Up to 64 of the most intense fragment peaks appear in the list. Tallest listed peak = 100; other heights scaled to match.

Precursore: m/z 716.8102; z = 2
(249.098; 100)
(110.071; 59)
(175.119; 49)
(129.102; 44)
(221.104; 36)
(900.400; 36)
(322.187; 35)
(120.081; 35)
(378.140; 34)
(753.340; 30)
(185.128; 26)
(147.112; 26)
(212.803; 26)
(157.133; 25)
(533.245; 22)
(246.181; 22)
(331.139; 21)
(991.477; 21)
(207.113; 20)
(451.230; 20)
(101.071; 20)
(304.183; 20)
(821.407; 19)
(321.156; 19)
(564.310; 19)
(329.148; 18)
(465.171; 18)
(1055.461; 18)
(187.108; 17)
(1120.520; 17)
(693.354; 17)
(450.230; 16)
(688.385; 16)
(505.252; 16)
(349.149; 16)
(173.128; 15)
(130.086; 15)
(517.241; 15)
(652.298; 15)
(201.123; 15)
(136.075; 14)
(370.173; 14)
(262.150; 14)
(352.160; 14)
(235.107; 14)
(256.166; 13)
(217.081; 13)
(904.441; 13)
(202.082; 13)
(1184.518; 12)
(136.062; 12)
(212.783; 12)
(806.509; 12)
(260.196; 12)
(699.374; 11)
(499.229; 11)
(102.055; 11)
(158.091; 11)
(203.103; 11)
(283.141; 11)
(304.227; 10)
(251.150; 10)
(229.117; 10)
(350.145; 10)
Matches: {"(-17.03)-QHESM(+15.99)QELEFR": "99%"}
Formula: C60H89N17O22S | Neutral mass: 1431.606 Da | Residues whose order the peaks leave open: Q1-H2
Interpreted peaks: 249.098 = b2, 110.071 = imm H, 175.119 = y1, 221.104 = a2, 322.187 = y2, 120.081 = imm F, 378.140 = b3, 991.477 = y8-CH4SO, 451.230 = y3, 101.071 = imm Q, 821.407 = y6, 564.310 = y4, 465.171 = b4, 1120.520 = y9-CH4SO, 693.354 = y5, 1184.518 = y9, 102.055 = imm E, 158.091 = y1-NH3, 350.145 = a3

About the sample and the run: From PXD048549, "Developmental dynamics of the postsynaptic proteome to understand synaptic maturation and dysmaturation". Organisms in this study: Callithrix jacchus and Mus musculus. Conditions of this sample: health: normal; time: adult; extract: postsynaptic density fraction. Peptides were generated by digestion with trypsin. The fragmentation method was HCD, and the measurements were made on Q Exactive HF-X.